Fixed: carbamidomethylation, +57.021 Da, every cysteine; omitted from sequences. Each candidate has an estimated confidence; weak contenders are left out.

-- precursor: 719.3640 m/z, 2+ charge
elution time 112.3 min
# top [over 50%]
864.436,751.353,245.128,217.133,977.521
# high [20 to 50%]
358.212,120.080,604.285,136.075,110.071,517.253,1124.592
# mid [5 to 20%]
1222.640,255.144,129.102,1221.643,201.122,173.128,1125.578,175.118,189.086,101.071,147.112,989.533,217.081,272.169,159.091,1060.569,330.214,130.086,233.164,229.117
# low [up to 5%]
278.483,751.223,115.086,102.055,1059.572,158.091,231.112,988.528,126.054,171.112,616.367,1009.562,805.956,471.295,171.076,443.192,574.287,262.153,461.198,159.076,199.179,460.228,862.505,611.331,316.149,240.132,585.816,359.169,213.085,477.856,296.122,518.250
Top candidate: SEPFIIFSGGMPR
Confidence in the match: near certain, 99%
Modified residues: none
Calculated mass: 1436.7122 Da
Share of listed intensity explained: 71%
Backbone bonds with an ion: 10 of 12
Source protein: LLGL (MEDL_1869, A0A8S3PRL2)
Position in protein: 494-506
Precursor neutral mass: 1436.713 Da
Order not fixed by the main ion series: S1-E2, G10-M11
Ions assigned:
864.436  y8
751.353  y7
245.128  internal-PF
217.133  internal-PF-CO
977.521  y9
358.212  internal-PFI
120.080  immonium F
604.285  y6
517.253  y5
1124.592  y10
1222.640  y11 isotope
255.144  y2-NH3
1221.643  y11
175.118  y1
189.086  a2
217.081  b2
272.169  y2
102.055  immonium E
158.091  y1-NH3
471.295  internal-PFII
443.192  b4-H2O
574.287  b5
461.198  b4
460.228  y4
611.331  y11^2+
296.122  b3-H2O

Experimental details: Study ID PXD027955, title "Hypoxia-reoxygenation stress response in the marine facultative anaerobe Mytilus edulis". This sample is of Mytilus edulis origin. Sample details: material: digestive gland mitochondria; extract: phosphoprotein enrichment; treatment: normoxic control. The digestion used trypsin. Instrument = Q Exactive.